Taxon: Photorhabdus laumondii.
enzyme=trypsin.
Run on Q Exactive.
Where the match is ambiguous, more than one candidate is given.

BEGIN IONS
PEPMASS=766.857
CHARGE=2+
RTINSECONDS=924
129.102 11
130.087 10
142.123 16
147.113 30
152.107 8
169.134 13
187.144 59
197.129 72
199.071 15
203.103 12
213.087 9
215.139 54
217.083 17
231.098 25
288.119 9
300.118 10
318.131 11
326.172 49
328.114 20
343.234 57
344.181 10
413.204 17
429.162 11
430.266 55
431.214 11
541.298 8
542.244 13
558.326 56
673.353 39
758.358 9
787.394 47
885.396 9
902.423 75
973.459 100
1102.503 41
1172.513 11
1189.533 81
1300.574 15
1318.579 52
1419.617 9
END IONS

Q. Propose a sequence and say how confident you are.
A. LTESEADNDQSPVK - 99%

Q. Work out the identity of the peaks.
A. 129.102 = y1-H2O | 130.087 = y1-NH3 | 147.113 = y1 | 187.144 = a2 | 197.129 = b2-H2O | 199.071 = int(ES-H2O) | 203.103 = int(TE-CO) | 213.087 = int(TE-H2O) | 215.139 = b2 | 217.083 = int(ES) | 231.098 = int(TE) | 288.119 = int(SEA) | 300.118 = int(TES-H2O) | 318.131 = int(TES) | 326.172 = b3-H2O | 343.234 = y3 | 344.181 = b3 | 413.204 = b4-H2O | 430.266 = y4 | 431.214 = b4 | 541.298 = y5-NH3 | 542.244 = b5-H2O | 558.326 = y5 | 673.353 = y6 | 787.394 = y7 | 885.396 = y8-NH3 | 902.423 = y8 | 973.459 = y9 | 1102.503 = y10 | 1189.533 = y11 | 1300.574 = y12-H2O | 1318.579 = y12 | 1419.617 = y13